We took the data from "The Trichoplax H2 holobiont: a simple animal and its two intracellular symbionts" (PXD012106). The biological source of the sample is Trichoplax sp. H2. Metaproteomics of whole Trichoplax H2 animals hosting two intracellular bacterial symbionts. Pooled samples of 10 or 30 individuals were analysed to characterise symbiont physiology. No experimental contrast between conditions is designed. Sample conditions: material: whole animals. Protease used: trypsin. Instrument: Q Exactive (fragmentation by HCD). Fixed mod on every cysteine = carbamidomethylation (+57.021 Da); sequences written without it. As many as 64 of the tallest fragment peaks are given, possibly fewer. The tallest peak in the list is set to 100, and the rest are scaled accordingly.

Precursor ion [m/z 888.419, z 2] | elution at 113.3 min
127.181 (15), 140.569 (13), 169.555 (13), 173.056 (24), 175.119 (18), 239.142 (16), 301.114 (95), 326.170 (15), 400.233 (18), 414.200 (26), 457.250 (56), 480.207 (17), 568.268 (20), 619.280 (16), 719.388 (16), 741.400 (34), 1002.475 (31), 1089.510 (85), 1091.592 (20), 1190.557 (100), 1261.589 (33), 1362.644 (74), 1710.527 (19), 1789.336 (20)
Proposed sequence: GDQLTATSTCGLNGPQR (secure, 99%)
PTMs: only the fixed ones
Molecular formula: C70H118N24O28S
Calculated monoisotopic mass: 1774.8268 Da
Matched intensity: 77%
Bonds covered: 11 of 16
From protein: Uncharacterized protein (TRIADDRAFT_24524, B3RUG1)
Precursor neutral mass: 1774.823 Da
Order not shown by the fragments: G1-D2, T9-C10, G11-N13, P15-Q16
Peak assignments:
127.181 15 unknown
140.569 13 unknown
169.555 13 unknown
173.056 24 b2
175.119 18 y1
239.142 16 unknown
301.114 95 b3
326.170 15 unknown
400.233 18 y3
414.200 26 b4
457.250 56 y4
480.207 17 unknown
568.268 20 b6-H2O
619.280 16 unknown
719.388 16 unknown
741.400 34 y7
1002.475 31 y9
1089.510 85 y10
1091.592 20 unknown
1190.557 100 y11
1261.589 33 y12
1362.644 74 y13
1710.527 19 unknown
1789.336 20 unknown